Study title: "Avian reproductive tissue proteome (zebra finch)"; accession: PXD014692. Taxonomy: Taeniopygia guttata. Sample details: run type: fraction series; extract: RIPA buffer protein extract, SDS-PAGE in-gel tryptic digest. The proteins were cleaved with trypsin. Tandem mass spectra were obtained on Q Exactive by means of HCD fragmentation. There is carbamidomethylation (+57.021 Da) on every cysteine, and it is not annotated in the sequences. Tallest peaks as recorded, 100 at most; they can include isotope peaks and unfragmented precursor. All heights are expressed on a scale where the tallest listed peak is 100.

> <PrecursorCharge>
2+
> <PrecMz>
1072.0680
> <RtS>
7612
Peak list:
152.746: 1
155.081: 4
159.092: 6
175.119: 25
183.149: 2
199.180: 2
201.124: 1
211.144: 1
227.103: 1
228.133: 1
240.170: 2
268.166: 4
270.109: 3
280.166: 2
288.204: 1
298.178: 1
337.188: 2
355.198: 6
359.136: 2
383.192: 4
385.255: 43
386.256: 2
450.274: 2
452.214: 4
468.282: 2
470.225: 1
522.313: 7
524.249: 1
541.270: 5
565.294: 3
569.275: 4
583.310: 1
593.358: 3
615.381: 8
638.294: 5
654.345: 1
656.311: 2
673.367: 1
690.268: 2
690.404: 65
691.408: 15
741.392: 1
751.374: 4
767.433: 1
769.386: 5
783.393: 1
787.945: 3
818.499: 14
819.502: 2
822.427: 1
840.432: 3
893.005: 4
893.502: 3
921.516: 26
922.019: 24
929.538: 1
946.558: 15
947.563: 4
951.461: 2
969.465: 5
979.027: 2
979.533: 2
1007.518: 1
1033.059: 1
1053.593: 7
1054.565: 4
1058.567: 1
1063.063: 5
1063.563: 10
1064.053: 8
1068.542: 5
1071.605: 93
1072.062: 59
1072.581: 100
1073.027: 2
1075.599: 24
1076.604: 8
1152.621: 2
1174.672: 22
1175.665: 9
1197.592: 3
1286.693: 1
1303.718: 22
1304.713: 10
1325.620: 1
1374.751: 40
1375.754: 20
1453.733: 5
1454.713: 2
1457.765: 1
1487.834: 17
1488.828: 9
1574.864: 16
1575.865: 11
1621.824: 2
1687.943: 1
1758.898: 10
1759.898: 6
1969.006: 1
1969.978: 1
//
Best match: WDGPLSLAEVEQKPAHPLR 99%
Mods: none | Elemental formula: C97H151N27O28 | Theoretical neutral mass: 2142.1222 Da | Intensity explained: 63% | Measured neutral mass: 2142.121 Da | Order not shown by the fragments: none
Explained peaks:
m/z 155.081: internal GP
m/z 159.092: Imm-W
m/z 175.119: y1+
m/z 183.149: internal PL-CO
m/z 201.124: internal LS
m/z 211.144: internal PL
m/z 268.166: internal GPL
m/z 270.109: internal DGP
m/z 280.166: internal PLS-H2O
m/z 288.204: y2+
m/z 298.178: internal PLS
m/z 355.198: internal GPLS
m/z 359.136: b3+
m/z 383.192: internal DGPL
m/z 385.255: y3+
m/z 386.256: y3+ 13C
m/z 522.313: y4+
m/z 569.275: b5+
m/z 593.358: y5+
m/z 638.294: b6-H2O+
m/z 656.311: b6+
m/z 690.404: y6+
m/z 691.408: y6+ 13C
m/z 741.392: a7+
m/z 751.374: b7-H2O+
m/z 769.386: b7+
m/z 787.945: y14++
m/z 818.499: y7+
m/z 819.502: y7+ 13C
m/z 822.427: b8-H2O+
m/z 840.432: b8+
m/z 893.005: y16++
m/z 893.502: y16++ 13C
m/z 921.516: y17++
m/z 922.019: y17++ 13C
m/z 929.538: y8-NH3+
m/z 946.558: y8+
m/z 947.563: y8+ 13C
m/z 951.461: b9-H2O+
m/z 969.465: b9+
m/z 979.027: y18++
m/z 979.533: y18++ 13C
m/z 1058.567: y9-NH3+
m/z 1063.063: p-H2O++
m/z 1063.563: p-NH3++
m/z 1068.542: b10+
m/z 1075.599: y9+
m/z 1076.604: y9+ 13C
m/z 1174.672: y10+
m/z 1197.592: b11+
m/z 1286.693: y11-NH3+
m/z 1303.718: y11+
m/z 1304.713: y11+ 13C
m/z 1325.620: b12+
m/z 1374.751: y12+
m/z 1375.754: y12+ 13C
m/z 1453.733: b13+
m/z 1487.834: y13+
m/z 1488.828: y13+ 13C
m/z 1574.864: y14+
m/z 1575.865: y14+ 13C
m/z 1621.824: b15+
m/z 1687.943: y15+
m/z 1758.898: b16+
m/z 1759.898: b16+ 13C
m/z 1969.006: b18+